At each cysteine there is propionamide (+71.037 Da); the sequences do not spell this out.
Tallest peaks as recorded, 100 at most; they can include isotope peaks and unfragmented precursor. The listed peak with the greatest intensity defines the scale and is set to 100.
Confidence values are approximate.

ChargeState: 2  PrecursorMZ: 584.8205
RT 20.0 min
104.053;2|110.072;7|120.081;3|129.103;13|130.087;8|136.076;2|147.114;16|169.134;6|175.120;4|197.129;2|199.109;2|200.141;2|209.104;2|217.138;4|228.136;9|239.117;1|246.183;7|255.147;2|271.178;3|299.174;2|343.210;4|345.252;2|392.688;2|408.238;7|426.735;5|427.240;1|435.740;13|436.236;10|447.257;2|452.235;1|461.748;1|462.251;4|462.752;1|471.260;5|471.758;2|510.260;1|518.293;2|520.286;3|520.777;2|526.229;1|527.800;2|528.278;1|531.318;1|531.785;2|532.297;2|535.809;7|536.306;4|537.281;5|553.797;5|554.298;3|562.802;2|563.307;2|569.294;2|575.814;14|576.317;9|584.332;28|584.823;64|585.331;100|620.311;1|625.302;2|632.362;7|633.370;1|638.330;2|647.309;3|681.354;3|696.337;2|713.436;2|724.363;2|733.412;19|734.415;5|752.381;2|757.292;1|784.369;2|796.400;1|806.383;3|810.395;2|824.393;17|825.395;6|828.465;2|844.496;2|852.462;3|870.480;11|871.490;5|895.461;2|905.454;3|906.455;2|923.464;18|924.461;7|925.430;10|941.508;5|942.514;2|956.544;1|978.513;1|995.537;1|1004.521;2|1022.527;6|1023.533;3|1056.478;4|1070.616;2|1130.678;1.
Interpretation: GGLAHTTGEVVK
Chance of being right: 99%
Molecular formula: C50H85N15O17
Precursor error: +1.4 ppm
Specificity: one end was not made by the enzyme
Order not fixed by the main ion series: G8-E9
Matched peaks: imm. H = 110.072, y1-H2O+ = 129.103, y1-NH3+ = 130.087, y1+ = 147.114, a3+ = 200.141, internal-AH = 209.104, b3+ = 228.136, internal-HT = 239.117, y2+ = 246.183, a4+ = 271.178, b4+ = 299.174, y3+ = 345.252, a5+ = 408.238, y8-H2O++ = 426.735, y8-H2O++ isotope = 427.240, y8++ = 435.740, b5+ = 436.236, y9-H2O++ = 462.251, y9-H2O++ isotope = 462.752, y9++ = 471.260, y9++ isotope = 471.758, y10++ = 527.800, y5+ = 531.318, b6+ = 537.281, prec-H2O++ = 575.814, prec-H2O++ isotope = 576.317, prec++ = 584.823, y6+ = 632.362, y6+ isotope = 633.370, b7+ = 638.330, y7+ = 733.412, y7+ isotope = 734.415, a9+ = 796.400, b9-H2O+ = 806.383, b9+ = 824.393, b9+ isotope = 825.395, y8-H2O+ = 852.462, y8+ = 870.480, y8+ isotope = 871.490, b10-H2O+ = 905.454, b10-H2O+ isotope = 906.455, b10+ = 923.464, b10+ isotope = 924.461, y9+ = 941.508, y9+ isotope = 942.514, b11-H2O+ = 1004.521, b11+ = 1022.527, b11+ isotope = 1023.533

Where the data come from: In terms of species, the sample is from Desulfofundulus sp. TPOSR. Conditions of this sample: strain: TPOSR (DSM 110707); genome: GCF_011393055.1; material: cells; treatment: lactate (20 mM) as electron donor; time: mid-exponential phase. enzyme=trypsin. Tandem mass spectra were obtained on Orbitrap Exploris 480 by means of HCD fragmentation.